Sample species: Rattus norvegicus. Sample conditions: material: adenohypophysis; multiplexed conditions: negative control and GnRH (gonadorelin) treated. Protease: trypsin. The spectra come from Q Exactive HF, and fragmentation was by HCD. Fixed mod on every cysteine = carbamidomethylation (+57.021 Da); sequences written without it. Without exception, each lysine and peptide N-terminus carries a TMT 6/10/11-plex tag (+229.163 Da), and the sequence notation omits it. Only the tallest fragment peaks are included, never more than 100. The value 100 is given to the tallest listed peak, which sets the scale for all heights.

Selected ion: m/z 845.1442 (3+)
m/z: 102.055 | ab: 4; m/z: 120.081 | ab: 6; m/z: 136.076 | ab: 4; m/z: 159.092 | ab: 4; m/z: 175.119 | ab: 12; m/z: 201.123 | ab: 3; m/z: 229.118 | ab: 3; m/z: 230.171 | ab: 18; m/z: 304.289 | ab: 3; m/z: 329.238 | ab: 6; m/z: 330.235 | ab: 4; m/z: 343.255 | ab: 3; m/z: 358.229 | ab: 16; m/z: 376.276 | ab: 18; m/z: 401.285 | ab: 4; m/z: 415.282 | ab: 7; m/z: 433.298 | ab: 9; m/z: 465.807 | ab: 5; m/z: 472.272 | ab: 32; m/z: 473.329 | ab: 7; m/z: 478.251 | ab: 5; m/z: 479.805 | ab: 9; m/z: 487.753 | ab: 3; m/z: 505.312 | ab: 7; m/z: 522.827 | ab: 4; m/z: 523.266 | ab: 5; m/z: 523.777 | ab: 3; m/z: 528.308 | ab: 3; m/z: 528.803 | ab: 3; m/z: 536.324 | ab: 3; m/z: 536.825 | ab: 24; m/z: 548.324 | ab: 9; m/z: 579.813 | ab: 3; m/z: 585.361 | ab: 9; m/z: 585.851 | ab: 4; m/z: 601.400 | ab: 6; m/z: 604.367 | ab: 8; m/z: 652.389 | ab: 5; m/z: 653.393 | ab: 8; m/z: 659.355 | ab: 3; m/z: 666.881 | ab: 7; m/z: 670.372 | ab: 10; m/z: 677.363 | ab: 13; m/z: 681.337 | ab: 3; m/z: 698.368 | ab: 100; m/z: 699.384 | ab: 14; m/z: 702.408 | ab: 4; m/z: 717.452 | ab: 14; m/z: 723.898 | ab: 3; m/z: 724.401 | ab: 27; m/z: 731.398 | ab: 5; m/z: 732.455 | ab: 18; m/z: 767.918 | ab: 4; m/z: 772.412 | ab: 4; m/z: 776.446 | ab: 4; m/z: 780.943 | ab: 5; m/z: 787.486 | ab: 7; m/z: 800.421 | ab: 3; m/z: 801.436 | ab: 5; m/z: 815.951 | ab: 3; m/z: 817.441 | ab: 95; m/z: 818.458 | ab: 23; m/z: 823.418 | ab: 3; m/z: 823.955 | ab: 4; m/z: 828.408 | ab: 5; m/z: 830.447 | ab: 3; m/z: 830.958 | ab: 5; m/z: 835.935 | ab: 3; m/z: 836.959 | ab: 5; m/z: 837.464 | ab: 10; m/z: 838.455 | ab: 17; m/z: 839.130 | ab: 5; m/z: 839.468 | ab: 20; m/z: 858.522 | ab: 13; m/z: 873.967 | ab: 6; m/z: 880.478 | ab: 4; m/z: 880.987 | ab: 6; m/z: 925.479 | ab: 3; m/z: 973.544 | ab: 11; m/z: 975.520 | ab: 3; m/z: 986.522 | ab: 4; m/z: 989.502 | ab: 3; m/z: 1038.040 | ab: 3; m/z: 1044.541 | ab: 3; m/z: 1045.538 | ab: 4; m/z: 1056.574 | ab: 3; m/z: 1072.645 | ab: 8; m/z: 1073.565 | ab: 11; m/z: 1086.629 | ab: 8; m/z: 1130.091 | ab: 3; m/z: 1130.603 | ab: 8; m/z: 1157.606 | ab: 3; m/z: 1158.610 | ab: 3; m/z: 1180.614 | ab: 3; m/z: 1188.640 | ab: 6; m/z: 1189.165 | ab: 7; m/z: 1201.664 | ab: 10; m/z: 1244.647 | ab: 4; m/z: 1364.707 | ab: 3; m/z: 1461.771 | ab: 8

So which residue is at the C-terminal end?
Arginine (R)

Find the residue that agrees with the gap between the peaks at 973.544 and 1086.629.
gap=113.085; residue=leucine or isoleucine (L/I); residue mass=113.084

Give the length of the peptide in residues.
17 residues.

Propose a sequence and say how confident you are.
KLEENPYDLDAWSILIR (prob. 99%)

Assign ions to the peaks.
{"immonium E": 102.055, "immonium Y": 136.076, "immonium W": 159.092, "y1": 175.119, "cleaved tag": 230.171, "y3": 401.285, "b3(2+)": 415.282, "b4(2+)": 479.805, "b5-17(2+)": 528.308, "b5(2+)": 536.825, "b6(2+)": 585.361, "y5": 601.400, "b7(2+)": 666.881, "b8(2+)": 724.401, "y12(2+)": 731.398, "b9-17(2+)": 772.412, "b9(2+)": 780.943, "y6": 787.486, "b10(2+)": 838.455, "parent-18(3+)": 839.130, "parent-17(3+)": 839.468, "y7": 858.522, "b11(2+)": 873.967, "y8": 973.544, "b5": 1072.645, "y9": 1086.629, "y10": 1201.664, "y11": 1364.707, "y12": 1461.771}

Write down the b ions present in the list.
b3, b4, b5, b6, b7, b8, b9, b10 and b11.

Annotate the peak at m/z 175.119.
m/z 175.119: y1, the last residue (R), charge 1+.

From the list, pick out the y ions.
y1, y3, y5, y6, y7, y8, y9, y10, y11 and y12.

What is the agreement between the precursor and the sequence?
Error +4.5 ppm vs. calculated m/z 845.1404.